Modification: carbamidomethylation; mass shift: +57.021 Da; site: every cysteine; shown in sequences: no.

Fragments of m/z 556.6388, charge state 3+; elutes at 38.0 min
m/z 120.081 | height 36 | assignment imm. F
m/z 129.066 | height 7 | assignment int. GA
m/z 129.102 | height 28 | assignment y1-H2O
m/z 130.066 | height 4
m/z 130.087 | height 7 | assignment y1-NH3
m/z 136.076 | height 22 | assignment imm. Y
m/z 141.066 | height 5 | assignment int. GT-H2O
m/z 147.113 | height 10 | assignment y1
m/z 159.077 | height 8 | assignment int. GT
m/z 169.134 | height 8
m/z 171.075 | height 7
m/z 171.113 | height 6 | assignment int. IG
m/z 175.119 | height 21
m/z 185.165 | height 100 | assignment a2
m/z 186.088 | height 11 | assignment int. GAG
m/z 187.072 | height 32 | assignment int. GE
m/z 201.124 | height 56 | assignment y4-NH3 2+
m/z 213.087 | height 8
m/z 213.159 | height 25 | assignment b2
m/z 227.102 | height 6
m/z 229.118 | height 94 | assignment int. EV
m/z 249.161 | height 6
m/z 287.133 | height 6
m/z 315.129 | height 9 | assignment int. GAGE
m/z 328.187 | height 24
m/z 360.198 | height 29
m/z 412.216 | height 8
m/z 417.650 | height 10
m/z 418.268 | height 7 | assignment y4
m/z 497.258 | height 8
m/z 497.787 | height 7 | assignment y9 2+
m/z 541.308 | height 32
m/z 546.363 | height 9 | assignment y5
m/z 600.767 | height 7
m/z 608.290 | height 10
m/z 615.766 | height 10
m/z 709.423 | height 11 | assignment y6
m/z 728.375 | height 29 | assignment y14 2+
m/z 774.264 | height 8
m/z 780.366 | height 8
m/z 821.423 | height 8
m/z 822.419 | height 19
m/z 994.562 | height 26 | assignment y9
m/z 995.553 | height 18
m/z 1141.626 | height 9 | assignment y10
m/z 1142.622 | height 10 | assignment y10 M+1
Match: VIGAGEFGEVYKGTLK
Probability: 0.90
Formula: C77H122N18O23
Calculated monoisotopic mass: 1666.8930 Da
Error: +0.9 ppm
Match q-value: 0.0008
Protein: Ephrin type-A receptor 2 (Epha2, Q03145)
Species: Mus musculus
Neutral mass: 1666.895 Da
Stretches of unproven order: V1-I2, G3-E6, G8-V10, G13-L15

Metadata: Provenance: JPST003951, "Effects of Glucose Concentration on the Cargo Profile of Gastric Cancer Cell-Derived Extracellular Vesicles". Species sampled: Mus musculus. Sample details: strain: GAN-KP gastric cancer cells; material: extracellular vesicles from conditioned medium. The enzyme used for digestion was trypsin. MS/MS acquired on Q Exactive.